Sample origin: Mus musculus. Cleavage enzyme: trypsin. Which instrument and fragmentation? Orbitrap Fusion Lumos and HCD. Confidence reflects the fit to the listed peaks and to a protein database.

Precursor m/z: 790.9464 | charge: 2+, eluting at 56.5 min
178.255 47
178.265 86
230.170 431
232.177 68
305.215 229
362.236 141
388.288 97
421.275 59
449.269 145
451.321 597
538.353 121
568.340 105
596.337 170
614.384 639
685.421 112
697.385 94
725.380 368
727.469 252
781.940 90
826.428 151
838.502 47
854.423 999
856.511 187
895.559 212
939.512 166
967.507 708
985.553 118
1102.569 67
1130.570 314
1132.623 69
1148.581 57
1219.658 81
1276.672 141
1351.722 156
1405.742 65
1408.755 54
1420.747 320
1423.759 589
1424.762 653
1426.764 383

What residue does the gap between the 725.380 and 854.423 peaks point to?
The two peaks differ by 129.043; this matches glutamate (E), residue mass 129.043.

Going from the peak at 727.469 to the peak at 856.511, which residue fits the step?
The match is glutamate (E): gap 129.042, residue mass 129.043.

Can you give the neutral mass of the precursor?
The calculation (m/z − 1.00728) × 2 returns 1579.878 Da.

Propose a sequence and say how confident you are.
[TMTpro]-GSFEEIYK[TMTpro]
Posterior probability: 99%

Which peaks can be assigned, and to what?
305.215 -> whole tag | 362.236 -> b1 | 421.275 -> a2 | 449.269 -> b2 | 451.321 -> y1 | 568.340 -> a3 | 596.337 -> b3 | 614.384 -> y2 | 697.385 -> a4 | 725.380 -> b4 | 727.469 -> y3 | 781.940 -> parent-H2O^2 | 826.428 -> a5 | 838.502 -> y4-H2O | 854.423 -> b5 | 856.511 -> y4 | 939.512 -> a6 | 967.507 -> b6 | 985.553 -> y5 | 1102.569 -> a7 | 1130.570 -> b7 | 1132.623 -> y6 | 1219.658 -> y7

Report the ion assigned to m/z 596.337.
m/z 596.337, ion b3, the first 3 residues (GSF), charge 1+.

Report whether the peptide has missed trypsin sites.
Zero missed sites.

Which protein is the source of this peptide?
Ras-related protein R-Ras2 (Rras2, P62071), residues 99 to 106.